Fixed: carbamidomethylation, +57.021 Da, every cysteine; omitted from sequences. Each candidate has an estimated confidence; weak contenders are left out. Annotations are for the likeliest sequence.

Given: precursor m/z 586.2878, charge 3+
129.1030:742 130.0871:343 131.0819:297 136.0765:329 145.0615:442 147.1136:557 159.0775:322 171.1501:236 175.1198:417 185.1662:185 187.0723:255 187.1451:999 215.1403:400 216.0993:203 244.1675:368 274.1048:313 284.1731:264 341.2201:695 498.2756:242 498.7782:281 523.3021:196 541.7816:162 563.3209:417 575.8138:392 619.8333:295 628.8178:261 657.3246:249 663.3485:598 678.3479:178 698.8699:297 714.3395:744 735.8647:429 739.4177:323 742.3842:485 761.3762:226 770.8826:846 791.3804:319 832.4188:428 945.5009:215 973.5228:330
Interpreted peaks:
ion	m/z
y(1) +K	147.1136
y(2) +P	244.1675
y(3) +P	341.2201
y(11)^2	619.8333
y(12)^2 +S	663.3485
y(13)^2 +A	698.8699
y(14)^2 +S	742.3842
b(2) +SG	145.0615
b(3) +E	274.1048
y(1)-H2O	129.1030
y(1)-NH3	130.0871
int(ASG)	216.0993
Possible identities:
* SGESASGEAFHVEKPPK (confident)
Error: -0.7 ppm; Precursor neutral mass: 1755.842 Da; Peptide ends: one end was not made by the enzyme; Order not shown by the fragments: S1-G2, G7-K14

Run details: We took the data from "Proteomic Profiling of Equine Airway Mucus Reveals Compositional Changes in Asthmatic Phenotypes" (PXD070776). Organism(s): Equus caballus. Recorded for this sample: material: airway mucus from bronchoalveolar lavage fluid; extract: Alcian Blue precipitated mucus pellet, FASP tryptic digest. Peptides were produced with trypsin as the protease. Instrument: Q Exactive HF, HCD.